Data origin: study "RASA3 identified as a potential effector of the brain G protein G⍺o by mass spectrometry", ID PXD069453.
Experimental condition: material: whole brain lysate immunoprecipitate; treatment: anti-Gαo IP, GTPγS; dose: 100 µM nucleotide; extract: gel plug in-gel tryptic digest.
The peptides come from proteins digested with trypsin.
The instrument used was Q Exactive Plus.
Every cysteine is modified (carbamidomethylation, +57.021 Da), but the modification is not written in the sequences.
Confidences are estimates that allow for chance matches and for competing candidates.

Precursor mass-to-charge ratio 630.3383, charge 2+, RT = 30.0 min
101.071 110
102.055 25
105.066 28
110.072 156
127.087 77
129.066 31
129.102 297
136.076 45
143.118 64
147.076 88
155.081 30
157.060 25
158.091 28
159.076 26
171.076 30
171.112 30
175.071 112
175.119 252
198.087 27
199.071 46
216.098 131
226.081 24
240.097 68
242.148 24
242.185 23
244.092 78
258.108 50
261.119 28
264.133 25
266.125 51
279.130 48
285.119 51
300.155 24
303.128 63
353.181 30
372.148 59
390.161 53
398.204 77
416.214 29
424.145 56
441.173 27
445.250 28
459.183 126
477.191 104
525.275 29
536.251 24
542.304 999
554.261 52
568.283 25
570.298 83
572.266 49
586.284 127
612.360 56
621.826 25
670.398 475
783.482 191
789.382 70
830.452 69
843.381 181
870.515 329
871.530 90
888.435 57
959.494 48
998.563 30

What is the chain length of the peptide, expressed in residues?
12 residues in total.

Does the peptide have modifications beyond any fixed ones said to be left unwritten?
No, none.

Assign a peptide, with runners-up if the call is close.
SSSQSIKPGNVR
Confidence: 0.99

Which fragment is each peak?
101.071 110 Imm-Q
102.055 25 ?
105.066 28 ?
110.072 156 ?
127.087 77 int(PG-CO)
129.066 31 ?
129.102 297 ?
136.076 45 ?
143.118 64 ?
147.076 88 a2
155.081 30 int(PG)
157.060 25 b2-H2O
158.091 28 y1-NH3
159.076 26 ?
171.076 30 ?
171.112 30 ?
175.071 112 b2
175.119 252 y1
198.087 27 int(SQ-H2O)
199.071 46 ?
216.098 131 int(SQ)
226.081 24 ?
240.097 68 ?
242.148 24 ?
242.185 23 int(IK)
244.092 78 b3-H2O
258.108 50 ?
261.119 28 ?
264.133 25 ?
266.125 51 ?
279.130 48 ?
285.119 51 int(SSQ-H2O)
300.155 24 ?
303.128 63 int(SSQ)
353.181 30 ?
372.148 59 b4-H2O
390.161 53 b4
398.204 77 ?
416.214 29 int(SQSI)
424.145 56 ?
441.173 27 ?
445.250 28 y4
459.183 126 b5-H2O
477.191 104 b5
525.275 29 y5-NH3
536.251 24 ?
542.304 999 y5
554.261 52 ?
568.283 25 ?
570.298 83 ?
572.266 49 b6-H2O
586.284 127 ?
612.360 56 ?
621.826 25 precursor-NH3²⁺
670.398 475 y6
783.482 191 y7
789.382 70 ?
830.452 69 ?
843.381 181 ?
870.515 329 y8
871.530 90 ?
888.435 57 ?
959.494 48 ?
998.563 30 y9

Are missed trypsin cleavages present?
Count: 0.

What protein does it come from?
Rho guanine nucleotide exchange factor 11 (Arhgef11, Q68FM7), residues 585 to 596.

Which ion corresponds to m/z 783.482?
m/z 783.482 is y7: the last 7 residues (IKPGNVR), charge 1+.